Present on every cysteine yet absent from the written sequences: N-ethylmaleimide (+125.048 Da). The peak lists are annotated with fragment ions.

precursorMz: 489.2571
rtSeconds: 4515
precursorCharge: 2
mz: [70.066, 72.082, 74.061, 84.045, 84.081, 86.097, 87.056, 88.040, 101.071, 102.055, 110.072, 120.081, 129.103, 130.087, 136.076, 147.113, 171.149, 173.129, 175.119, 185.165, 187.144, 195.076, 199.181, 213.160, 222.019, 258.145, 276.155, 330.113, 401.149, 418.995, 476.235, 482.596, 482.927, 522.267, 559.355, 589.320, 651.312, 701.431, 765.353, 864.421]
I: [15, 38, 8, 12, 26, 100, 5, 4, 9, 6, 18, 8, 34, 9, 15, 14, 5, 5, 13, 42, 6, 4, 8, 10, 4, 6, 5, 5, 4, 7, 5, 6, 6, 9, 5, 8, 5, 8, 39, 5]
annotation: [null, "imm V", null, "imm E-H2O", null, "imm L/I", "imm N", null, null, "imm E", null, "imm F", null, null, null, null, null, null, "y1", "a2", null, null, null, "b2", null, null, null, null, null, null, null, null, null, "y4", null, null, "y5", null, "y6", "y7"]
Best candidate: LVNEFAER (confident, 99%)
Mods: none; Theoretical neutral mass: 976.4978 Da; Error: +1.9 ppm; Intensity explained: 54%; Backbone bonds with an ion: 5 of 7; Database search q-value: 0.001; Protein's organism: Drosophila melanogaster; Order not fixed by the main ion series: F5-E7

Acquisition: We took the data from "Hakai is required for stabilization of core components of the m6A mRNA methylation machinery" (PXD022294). Material from Drosophila melanogaster was analysed. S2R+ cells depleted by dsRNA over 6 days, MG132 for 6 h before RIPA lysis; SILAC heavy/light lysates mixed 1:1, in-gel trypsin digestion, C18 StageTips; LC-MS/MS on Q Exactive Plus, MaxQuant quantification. Sample details: strain: S2R+; material: cells; genotype: control knockdown (lacZ dsRNA). Digest: trypsin. Setup: Q Exactive Plus, HCD.